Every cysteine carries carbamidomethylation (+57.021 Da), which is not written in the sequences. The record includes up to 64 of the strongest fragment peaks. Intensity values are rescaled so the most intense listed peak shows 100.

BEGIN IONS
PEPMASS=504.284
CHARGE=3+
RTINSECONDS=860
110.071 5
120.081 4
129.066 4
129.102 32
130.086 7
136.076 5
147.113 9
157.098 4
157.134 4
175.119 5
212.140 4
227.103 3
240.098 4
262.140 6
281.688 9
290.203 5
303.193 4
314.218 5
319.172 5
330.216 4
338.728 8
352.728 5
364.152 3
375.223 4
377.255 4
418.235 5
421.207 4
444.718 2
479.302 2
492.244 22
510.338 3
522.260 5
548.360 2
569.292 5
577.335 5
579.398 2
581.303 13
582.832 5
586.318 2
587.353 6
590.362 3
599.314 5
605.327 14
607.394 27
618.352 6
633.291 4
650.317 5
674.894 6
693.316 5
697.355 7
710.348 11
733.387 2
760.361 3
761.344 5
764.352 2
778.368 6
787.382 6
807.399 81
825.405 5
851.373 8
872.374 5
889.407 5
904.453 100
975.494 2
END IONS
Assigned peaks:
129.102: VG-CO internal
136.076: Y immonium
157.098: VG internal
175.119: y1+
227.103: PE internal
314.218: b3+
319.172: y3+
352.728: b7++
418.235: y4+
579.398: a6+
581.303: y5+
590.362: b6-NH3+
599.314: y11++
607.394: b6+
633.291: PEYVGS internal
693.316: y6-NH3+
710.348: y6+
807.399: y7+
904.453: y8+
Plausible peptides:
1) KGKPPVPPEYVGSR (prob. 0.99)
PTMs: none | Elemental formula: C69H111N19O19 | Calculated mass: 1509.8304 Da | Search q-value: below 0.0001 | Neutral mass: 1509.830 Da | Stretches of unproven order: K1-K3, P4-V6, G12-S13
Probably mixed in: KYEAIQQQM[Oxidation]LDK (3+, m/z 504.26): y1+ 147.113, y2+ 262.140, y3+ 375.223, b3+ 421.207, b4+ 492.244, y4+ 522.260, b5+ 605.327, y5+ 650.317, b6+ 733.387

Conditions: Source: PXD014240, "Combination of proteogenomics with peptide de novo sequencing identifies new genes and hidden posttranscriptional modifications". This sample is of Sordaria macrospora origin. Sample details: strain: R19027 (wild type); genotype: wild type; genome: PRJNA391581; material: mycelium; time: 7 days; medium: BMM liquid medium; method: trypsin digestion, pH 8. Proteins were digested with trypsin.